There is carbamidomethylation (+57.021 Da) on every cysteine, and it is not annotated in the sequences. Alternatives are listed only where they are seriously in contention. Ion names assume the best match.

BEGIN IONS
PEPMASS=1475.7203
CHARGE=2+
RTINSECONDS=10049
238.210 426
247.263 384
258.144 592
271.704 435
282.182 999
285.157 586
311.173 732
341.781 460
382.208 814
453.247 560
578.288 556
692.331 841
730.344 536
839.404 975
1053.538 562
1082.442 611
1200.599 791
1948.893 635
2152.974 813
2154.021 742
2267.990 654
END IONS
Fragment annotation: 258.144 = int SVA | 282.182 = b3-H2O | 285.157 = int AAAA | 578.288 = y6 | 692.331 = y7 | 839.404 = y8 | 1053.538 = y10 | 1200.599 = y11 | 1948.893 = y18 | 2152.974 = y20 | 2267.990 = y21
Leading candidate: LSVAAAAVDGFSSSCNNVFTLFNSSGTAR [90%]
Modifications: only the fixed ones
Precursor error: +11.3 ppm
Cleavages seen: 8 of 28
Observed mass: 2949.426 Da

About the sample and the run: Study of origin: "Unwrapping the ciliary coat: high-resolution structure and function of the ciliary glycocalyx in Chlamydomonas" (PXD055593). This sample is of Chlamydomonas reinhardtii origin. Isolated cilia lysed in Tris/SDS buffer with sonication, 60 µg protein digested with trypsin and desalted; nano-LC on a 50 cm C18 column, Q Exactive HF, in-source collision-induced dissociation MS/MS for N-glycopeptide identification. Conditions of this sample: strain: M32; genotype: wild type; material: isolated cilia. Digestion enzyme: trypsin. Setup: Q Exactive HF, HCD.